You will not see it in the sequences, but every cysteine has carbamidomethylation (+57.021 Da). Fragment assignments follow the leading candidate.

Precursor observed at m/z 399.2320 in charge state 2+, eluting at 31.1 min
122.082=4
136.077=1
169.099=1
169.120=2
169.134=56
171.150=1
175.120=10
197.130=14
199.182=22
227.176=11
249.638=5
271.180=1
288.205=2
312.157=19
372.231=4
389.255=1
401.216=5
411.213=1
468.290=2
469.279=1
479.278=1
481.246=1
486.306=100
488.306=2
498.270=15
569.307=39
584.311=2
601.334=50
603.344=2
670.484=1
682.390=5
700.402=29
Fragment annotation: 175.120 -> y1 +R, 288.205 -> y2 +L, 389.255 -> y3 +T, 486.306 -> y4 +P, 601.334 -> y5 +D, 700.402 -> y6 +V, 197.130 -> b2 +PV, 312.157 -> b3 +D, 271.180 -> y2-NH3, 469.279 -> y4-NH3, 584.311 -> y5-NH3, 682.390 -> y6-H2O, 169.134 -> a2
Best hit: PVDPTLR, probability 99%
Chemical formula: C35H60N10O11; Theoretical neutral mass: 796.4443 Da; Mass error: +6.4 ppm; Source protein: Parafibromin (CDC73, Q6P1J9); Protein positions: 275-281; Residues the ladder does not order: none

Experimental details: Sample species: Homo sapiens. Fragmented by HCD.